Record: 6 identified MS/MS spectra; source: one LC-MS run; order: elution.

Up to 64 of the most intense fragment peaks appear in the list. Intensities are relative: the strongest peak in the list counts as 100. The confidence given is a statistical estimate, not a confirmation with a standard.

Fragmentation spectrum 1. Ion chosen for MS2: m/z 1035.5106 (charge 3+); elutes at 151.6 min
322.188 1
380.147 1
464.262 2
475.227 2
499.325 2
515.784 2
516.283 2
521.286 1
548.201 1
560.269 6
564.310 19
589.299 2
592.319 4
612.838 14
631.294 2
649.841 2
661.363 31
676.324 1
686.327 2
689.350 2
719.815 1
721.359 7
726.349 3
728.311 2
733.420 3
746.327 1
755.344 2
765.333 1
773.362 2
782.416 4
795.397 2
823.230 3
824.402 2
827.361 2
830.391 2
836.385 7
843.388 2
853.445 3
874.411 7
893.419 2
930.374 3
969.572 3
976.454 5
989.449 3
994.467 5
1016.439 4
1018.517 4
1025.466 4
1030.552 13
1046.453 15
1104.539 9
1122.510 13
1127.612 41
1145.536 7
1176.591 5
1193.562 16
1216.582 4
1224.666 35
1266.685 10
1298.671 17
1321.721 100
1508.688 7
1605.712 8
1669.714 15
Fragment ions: 322.19 -> b3; 464.26 -> b5; 499.33 -> y5; 515.78 -> y10++; 516.28 -> y10++ 13C; 521.29 -> b6; 564.31 -> y11++; 589.30 -> int. PPPPAE; 592.32 -> b7; 612.84 -> y12++; 661.36 -> y13++; 721.36 -> b8; 728.31 -> b15++; 733.42 -> y7; 836.39 -> b9; 893.42 -> b10; 976.45 -> b11-H2O; 994.47 -> b11; 1030.55 -> y10; 1122.51 -> b12; 1127.61 -> y11; 1193.56 -> b13; 1224.67 -> y12; 1321.72 -> y13; 1605.71 -> b17-CH4SO; 1669.71 -> b17
Candidate: ALHAAGAEDGTQAM[Oxidation]DVDIPPPPAESFPLAAK picked at isotope +1, probability 99%

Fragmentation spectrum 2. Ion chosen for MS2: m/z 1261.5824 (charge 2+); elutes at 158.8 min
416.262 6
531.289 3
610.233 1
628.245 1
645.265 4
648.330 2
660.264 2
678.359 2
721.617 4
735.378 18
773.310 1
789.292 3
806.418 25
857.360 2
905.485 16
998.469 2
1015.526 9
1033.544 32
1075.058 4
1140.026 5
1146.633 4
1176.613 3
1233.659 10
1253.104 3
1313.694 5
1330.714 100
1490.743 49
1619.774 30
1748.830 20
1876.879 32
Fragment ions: 416.26 -> y3; 531.29 -> y4; 628.25 -> b7-NH3; 645.27 -> b7; 678.36 -> y5; 735.38 -> y6; 806.42 -> y7; 905.49 -> y8; 1015.53 -> y9-H2O; 1033.54 -> y9; 1140.03 -> y21++; 1146.63 -> y10; 1233.66 -> y11; 1313.69 -> y12-NH3; 1330.71 -> y12; 1490.74 -> y13; 1619.77 -> y14; 1748.83 -> y15; 1876.88 -> y17
Candidate: GNAPSSMGAEEC[Carbamidomethyl]PSIQVAGFDLQR picked at isotope +1, probability 99%

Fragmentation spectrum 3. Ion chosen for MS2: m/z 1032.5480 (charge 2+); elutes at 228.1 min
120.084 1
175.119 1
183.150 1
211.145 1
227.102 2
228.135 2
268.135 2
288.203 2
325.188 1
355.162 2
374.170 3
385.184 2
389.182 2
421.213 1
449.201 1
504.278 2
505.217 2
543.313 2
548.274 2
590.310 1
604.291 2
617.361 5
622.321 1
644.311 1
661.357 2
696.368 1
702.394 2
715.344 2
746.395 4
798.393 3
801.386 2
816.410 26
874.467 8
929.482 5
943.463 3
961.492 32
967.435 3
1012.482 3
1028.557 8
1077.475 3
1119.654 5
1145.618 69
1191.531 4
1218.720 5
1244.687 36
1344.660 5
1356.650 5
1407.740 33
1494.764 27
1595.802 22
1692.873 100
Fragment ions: 175.12 -> y1; 228.14 -> int. LN; 288.20 -> y2; 325.19 -> int. LNP; 449.20 -> int. PTSY; 504.28 -> y4; 548.27 -> int. PTSYV; 617.36 -> y5; 661.36 -> int. PTSYVL; 746.40 -> y6; 801.39 -> b8-NH3; 874.47 -> y7; 961.49 -> y8; 1145.62 -> y10; 1244.69 -> y11; 1407.74 -> y12; 1494.76 -> y13; 1595.80 -> y14; 1692.87 -> y15
Candidate: AALNPTSYVLASQELSELR picked at isotope +2, probability 85% or AALN[Deamidated]PTSYVLASQELSELR picked at isotope +1, probability 15%

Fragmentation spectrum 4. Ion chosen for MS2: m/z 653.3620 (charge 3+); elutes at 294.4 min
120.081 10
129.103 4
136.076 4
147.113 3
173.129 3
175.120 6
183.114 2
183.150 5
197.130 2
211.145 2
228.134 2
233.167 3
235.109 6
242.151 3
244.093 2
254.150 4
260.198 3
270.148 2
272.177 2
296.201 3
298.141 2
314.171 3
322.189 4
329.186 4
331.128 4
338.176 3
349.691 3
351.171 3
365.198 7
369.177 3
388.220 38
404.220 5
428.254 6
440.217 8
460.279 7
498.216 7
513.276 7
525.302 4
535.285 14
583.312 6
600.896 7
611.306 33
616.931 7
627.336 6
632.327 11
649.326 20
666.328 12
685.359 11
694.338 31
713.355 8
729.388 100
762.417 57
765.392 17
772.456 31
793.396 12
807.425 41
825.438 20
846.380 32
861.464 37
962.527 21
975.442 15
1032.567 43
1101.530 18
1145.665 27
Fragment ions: 120.08 -> Imm-F; 129.10 -> y1-H2O; 147.11 -> y1; 183.15 -> a2; 211.15 -> b2; 298.14 -> int. PEA; 314.17 -> int. AEL; 369.18 -> int. PEAA; 388.22 -> y4; 428.25 -> int. TVLN; 535.29 -> y5; 583.31 -> a6; 611.31 -> b6; 649.33 -> y6; 762.42 -> y7; 807.43 -> b8-H2O; 825.44 -> b8; 962.53 -> y9
Candidate: LPEAAELTVATVLNFPSGK picked at isotope +1, probability 99%

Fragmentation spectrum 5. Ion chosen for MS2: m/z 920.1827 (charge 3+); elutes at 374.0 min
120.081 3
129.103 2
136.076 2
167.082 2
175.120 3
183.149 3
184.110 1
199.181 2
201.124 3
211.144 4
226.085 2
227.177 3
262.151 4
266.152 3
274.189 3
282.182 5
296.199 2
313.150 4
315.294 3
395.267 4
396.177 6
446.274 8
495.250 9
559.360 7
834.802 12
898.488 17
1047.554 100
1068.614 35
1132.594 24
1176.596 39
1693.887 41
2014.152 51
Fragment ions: 136.08 -> Imm-Y; 175.12 -> y1; 183.15 -> int. LP-CO; 199.18 -> a2; 201.12 -> int. SI; 211.14 -> int. LP; 227.18 -> b2; 262.15 -> y2; 313.15 -> int. PNT; 395.27 -> b4-H2O; 446.27 -> y4; 559.36 -> y5; 1047.55 -> y10; 1176.60 -> y11; 1693.89 -> y16
Candidate: LIVSILPNTLPSVAYEGAC[Carbamidomethyl]SLLALSR picked at isotope +1, probability 85%

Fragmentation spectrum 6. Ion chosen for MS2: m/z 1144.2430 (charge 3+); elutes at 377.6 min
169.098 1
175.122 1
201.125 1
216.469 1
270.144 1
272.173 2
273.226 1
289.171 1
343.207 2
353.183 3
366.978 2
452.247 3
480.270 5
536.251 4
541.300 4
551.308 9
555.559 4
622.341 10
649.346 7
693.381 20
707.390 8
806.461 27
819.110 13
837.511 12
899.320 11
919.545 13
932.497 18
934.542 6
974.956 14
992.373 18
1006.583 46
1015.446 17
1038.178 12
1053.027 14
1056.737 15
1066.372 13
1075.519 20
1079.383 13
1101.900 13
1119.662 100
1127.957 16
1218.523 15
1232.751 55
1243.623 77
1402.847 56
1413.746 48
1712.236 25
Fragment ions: 169.10 -> int. AP; 175.12 -> y1; 201.13 -> b2; 270.14 -> b3-H2O; 272.17 -> y2; 343.21 -> y3; 480.27 -> y4; 551.31 -> y5; 622.34 -> y6; 693.38 -> y7; 806.46 -> y8; 919.55 -> y9; 1006.58 -> y10; 1119.66 -> y11; 1232.75 -> y12; 1402.85 -> y14
Candidate: LSSSSTFDEDEEAASTQELGLILSLLAAAHAPR picked at isotope +1, probability 90%

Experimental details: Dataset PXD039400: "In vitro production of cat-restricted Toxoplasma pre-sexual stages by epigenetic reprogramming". Organisms in this study: Homo sapiens and Toxoplasma gondii RH. Conditions of this sample: strain: RH AP2XII-1 mAID / AP2XI-2 mAID; material: infected human foreskin fibroblast cells; genotype: AP2XII-1 and AP2XI-2 conditional double knockdown (auxin-inducible degron); treatment: indole-3-acetic acid (AP2 depletion); time: 48 h; medium: DMEM with 10% fetal bovine serum. Digestion protease: trypsin. Spectra from Q Exactive HF.